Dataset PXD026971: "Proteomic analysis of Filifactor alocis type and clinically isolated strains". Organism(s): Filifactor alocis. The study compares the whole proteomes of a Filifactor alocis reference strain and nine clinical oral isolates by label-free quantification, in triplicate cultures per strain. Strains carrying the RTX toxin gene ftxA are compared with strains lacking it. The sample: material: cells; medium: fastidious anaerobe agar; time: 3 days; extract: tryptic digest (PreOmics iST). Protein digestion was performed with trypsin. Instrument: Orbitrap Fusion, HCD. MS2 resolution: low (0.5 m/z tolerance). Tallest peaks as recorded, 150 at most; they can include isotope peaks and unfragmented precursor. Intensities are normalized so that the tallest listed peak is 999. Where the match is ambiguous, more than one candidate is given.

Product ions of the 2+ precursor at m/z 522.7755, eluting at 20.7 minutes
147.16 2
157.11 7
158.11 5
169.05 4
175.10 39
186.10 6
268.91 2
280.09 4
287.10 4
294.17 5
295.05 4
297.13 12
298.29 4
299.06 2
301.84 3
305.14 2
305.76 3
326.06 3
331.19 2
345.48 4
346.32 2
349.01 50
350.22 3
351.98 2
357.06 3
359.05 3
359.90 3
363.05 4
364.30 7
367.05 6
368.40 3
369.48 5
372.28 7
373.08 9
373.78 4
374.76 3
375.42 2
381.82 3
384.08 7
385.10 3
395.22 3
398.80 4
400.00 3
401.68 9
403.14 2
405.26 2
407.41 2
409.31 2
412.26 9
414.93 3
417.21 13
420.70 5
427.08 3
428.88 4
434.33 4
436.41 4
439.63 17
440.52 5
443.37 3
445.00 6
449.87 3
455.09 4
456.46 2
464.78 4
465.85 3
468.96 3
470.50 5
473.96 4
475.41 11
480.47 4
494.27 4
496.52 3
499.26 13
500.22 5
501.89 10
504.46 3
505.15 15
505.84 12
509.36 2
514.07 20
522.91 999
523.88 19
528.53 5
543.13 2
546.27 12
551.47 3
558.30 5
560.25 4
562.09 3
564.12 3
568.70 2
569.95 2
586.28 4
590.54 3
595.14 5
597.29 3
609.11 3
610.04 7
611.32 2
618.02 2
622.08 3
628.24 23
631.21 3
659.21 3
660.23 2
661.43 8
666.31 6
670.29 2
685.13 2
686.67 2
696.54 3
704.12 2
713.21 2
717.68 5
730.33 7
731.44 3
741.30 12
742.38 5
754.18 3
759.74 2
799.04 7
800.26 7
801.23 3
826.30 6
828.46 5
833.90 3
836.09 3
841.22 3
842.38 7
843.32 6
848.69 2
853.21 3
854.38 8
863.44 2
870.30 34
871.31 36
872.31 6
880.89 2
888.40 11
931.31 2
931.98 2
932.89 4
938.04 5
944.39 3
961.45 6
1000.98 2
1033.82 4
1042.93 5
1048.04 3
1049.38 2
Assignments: y1 +R 175.10, y3 +IE 417.21, y4 +E 546.27, y5 +D 661.43, y7 +AR 888.40, y8^2+ +V 494.27, b5 499.26, b6 +E 628.24, b7 +I 741.30, b8 +E 870.30, y2-NH3 287.10, b6-NH3 611.32, p-H2O^2+ 514.07, b5 M+1 500.22, b7 M+1 742.38
Potential peptides:
- GVARDEIER 99%
Mods: none | Share of listed intensity explained: 11% | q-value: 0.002 | Source protein: Elongation factor Tu (tuf, E8RK92) | Organism: Filifactor alocis | Residues the ladder does not order: A3-R4